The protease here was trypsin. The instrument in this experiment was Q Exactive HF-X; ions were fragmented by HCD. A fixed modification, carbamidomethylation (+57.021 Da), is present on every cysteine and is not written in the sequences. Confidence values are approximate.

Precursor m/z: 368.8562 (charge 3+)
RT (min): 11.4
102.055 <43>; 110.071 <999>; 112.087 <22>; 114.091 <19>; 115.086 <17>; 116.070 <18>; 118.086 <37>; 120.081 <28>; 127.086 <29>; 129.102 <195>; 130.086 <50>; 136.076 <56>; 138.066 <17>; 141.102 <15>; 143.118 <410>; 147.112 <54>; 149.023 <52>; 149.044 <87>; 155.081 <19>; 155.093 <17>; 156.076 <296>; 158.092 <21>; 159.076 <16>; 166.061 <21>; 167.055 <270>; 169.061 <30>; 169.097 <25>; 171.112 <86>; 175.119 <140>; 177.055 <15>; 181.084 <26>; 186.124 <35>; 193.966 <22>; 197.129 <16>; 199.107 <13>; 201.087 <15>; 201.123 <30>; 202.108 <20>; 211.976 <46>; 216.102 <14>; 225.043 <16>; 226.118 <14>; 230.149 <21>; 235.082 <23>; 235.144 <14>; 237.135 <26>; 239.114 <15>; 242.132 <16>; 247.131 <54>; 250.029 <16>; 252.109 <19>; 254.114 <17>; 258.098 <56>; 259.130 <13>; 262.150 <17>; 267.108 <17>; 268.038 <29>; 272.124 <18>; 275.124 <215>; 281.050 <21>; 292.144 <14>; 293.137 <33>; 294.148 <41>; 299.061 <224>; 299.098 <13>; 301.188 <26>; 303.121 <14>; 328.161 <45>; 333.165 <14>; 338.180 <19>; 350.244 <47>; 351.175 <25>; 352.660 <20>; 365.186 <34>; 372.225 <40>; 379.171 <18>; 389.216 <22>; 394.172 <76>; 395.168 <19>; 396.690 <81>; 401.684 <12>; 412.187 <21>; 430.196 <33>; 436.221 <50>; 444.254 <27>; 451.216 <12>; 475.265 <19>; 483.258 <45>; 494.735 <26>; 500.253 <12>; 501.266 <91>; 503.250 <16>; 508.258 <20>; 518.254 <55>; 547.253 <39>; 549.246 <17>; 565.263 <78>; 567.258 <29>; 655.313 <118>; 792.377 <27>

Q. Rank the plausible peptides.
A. VNVHHEVDR [99%]

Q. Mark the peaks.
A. [(175.119, "y1"), (389.216, "y3"), (518.254, "y4"), (655.313, "y5"), (328.161, "y5(2+)"), (792.377, "y6"), (396.690, "y6(2+)"), (503.250, "y8(2+)"), (158.092, "y1-17"), (500.253, "y4-18"), (494.735, "y8-17(2+)"), (186.124, "a2"), (351.175, "internal NVH"), (102.055, "immonium E"), (110.071, "immonium H"), (112.087, "immonium R-17")]

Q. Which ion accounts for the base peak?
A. You are looking at immonium H at m/z 110.071, which corresponds to the immonium ion of histidine.

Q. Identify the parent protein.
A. Nuclear pore complex protein GP210 (GB210, F4KHD8), residues 750 to 758; number of other genes with the same peptide: 4.

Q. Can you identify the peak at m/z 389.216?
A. m/z 389.216 is assigned as y3, that is, the last 3 residues (VDR), charge 1+.

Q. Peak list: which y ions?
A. y1, y3, y4, y5, y6 and y8.